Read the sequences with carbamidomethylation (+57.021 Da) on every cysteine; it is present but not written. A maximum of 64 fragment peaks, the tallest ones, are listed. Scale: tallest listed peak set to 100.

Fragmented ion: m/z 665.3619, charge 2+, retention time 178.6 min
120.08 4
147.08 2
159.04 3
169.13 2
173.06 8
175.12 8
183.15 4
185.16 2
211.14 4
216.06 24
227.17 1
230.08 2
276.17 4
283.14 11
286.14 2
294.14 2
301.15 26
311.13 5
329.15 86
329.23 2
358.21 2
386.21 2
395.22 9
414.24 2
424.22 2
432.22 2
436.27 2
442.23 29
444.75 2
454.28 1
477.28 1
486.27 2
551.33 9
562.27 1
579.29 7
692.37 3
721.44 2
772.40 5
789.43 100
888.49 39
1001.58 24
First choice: (carb)-DGLIVPIFQER
Estimated probability: 99%
Molecular formula: C60H96N16O18
Theoretical neutral mass: 1328.7089 Da
Error: +0.3 ppm
Intensity explained: 88%
Backbone bonds with an ion: 9 of 10
Protein match: Tissue alpha-L-fucosidase (FUCA1, P04066)
Protein positions: 344-354
Order taken from the database: Q9-E10
Identified fragments: imm F = 120.08, b1+ = 159.04, y1+ = 175.12, int PI-CO = 183.15, int PI = 211.14, b2+ = 216.06, int LI = 227.17, a3+ = 301.15, b3-H2O+ = 311.13, b3+ = 329.15, int PIF = 358.21, y6-H2O++ = 386.21, y6++ = 395.22, a4+ = 414.24, b4-H2O+ = 424.22, y3+ = 432.22, b4+ = 442.23, y7++ = 444.75, int PIFQ = 486.27, y4-NH3+ = 562.27, y4+ = 579.29, y5+ = 692.37, y6-NH3+ = 772.40, y6+ = 789.43, y7+ = 888.49, y8+ = 1001.58

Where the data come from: The sample was prepared from Homo sapiens. Sample conditions: material: prostate tissue, formalin-fixed paraffin-embedded; method: Super-SILAC spike-in standard, SAX fractionation, Q Exactive; extract: whole cell protein extract, FASP digest. Proteolysis: trypsin. Ion dissociation was performed by HCD.